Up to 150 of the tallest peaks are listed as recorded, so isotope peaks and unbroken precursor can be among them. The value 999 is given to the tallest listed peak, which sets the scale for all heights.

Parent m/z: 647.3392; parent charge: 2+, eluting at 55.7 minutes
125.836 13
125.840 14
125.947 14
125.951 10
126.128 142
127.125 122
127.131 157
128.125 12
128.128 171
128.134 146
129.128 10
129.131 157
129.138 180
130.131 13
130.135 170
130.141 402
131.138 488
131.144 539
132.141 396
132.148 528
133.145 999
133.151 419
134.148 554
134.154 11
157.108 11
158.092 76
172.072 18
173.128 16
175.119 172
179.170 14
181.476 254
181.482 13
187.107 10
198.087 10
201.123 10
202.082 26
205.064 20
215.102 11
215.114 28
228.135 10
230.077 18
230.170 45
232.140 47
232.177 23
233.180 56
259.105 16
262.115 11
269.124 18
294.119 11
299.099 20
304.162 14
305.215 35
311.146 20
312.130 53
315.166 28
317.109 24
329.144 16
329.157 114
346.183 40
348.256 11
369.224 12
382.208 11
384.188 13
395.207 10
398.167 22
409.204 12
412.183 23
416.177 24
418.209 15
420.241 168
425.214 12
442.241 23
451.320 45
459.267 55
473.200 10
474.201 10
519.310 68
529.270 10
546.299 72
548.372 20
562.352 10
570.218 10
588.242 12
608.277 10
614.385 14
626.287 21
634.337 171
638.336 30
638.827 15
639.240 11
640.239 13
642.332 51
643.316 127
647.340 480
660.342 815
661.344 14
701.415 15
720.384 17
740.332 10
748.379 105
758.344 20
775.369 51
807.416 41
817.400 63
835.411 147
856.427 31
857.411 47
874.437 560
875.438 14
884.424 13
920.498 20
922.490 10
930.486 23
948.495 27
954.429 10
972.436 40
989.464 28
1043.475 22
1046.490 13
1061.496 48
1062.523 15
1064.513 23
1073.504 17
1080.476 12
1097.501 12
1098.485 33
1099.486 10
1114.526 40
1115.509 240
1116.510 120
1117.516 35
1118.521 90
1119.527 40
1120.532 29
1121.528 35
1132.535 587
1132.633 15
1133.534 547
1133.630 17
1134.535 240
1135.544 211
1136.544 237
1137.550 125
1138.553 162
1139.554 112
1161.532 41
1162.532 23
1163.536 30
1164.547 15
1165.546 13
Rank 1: (+304.21)-DVDNSLNGR (secure)
Modified residues: a TMTpro tag on the N-terminus
Molecular formula: C46[13C]7H89N15[15N]2O20
Calculated mass: 1292.6645 Da
Error: -0.5 ppm
Matched intensity: 69%
Backbone bonds with an ion: 8 of 8
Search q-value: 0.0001
Protein match: Zinc finger protein 536 (Znf536, Q8K083)
Protein positions: 91-99
Organism: Mus musculus
Measured neutral mass: 1292.664 Da
Peak identities: 126.128 is tag reporter; 127.125 is tag reporter; 127.131 is tag reporter; 128.125 is tag reporter; 128.128 is tag reporter; 128.134 is tag reporter; 129.128 is tag reporter; 129.131 is tag reporter; 129.138 is tag reporter; 130.131 is tag reporter; 130.135 is tag reporter; 130.141 is tag reporter; 131.138 is tag reporter; 131.144 is tag reporter; 132.141 is tag reporter; 132.148 is tag reporter; 133.145 is tag reporter; 133.151 is tag reporter; 134.148 is tag reporter; 134.154 is tag reporter; 157.108 is y1-H2O; 158.092 is y1-NH3; 172.072 is NG internal; 173.128 is SL-CO internal; 175.119 is y1; 187.107 is VD-CO internal; 201.123 is SL internal; 202.082 is NS internal; 215.102 is VD internal; 215.114 is y2-NH3; 228.135 is LN internal; 230.077 is DN internal; 232.140 is y2; 299.099 is DNS-H2O internal; 305.215 is intact tag; 315.166 is NSL internal; 317.109 is DNS internal; 329.144 is VDN internal; 329.157 is y3-NH3; 346.183 is y3; 416.177 is VDNS internal; 420.241 is b1; 442.241 is y4-NH3; 459.267 is y4; 519.310 is b2; 529.270 is y5-NH3; 546.299 is y5; 634.337 is b3; 638.336 is precursor-H2O²⁺; 638.827 is precursor-NH3²⁺; 642.332 is y6-H2O; 643.316 is y6-NH3; 647.340 is precursor²⁺; 660.342 is y6; 661.344 is y6 13C; 720.384 is a4; 748.379 is b4; 758.344 is y7-NH3; 775.369 is y7; 807.416 is a5; 817.400 is b5-H2O; 835.411 is b5; 856.427 is y8-H2O; 857.411 is y8-NH3; 874.437 is y8; 875.438 is y8 13C; 920.498 is a6; 930.486 is b6-H2O; 948.495 is b6

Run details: Species listed for the study: Homo sapiens and Mus musculus. Urea lysis, reduction and alkylation, methanol-chloroform precipitation, Lys-C/trypsin digestion, TMTpro 16-plex labelling, high-pH reverse-phase fractionation into 20 pooled fractions, LC-MS/MS on an Orbitrap Eclipse. Conditions of this sample: run type: fraction series; material: hippocampus; tmt channels: wild type and Crbn knockout mice (4 each); fraction: 7. Digest: trypsin. Peptides were fragmented with HCD and the spectra were recorded on Orbitrap Eclipse.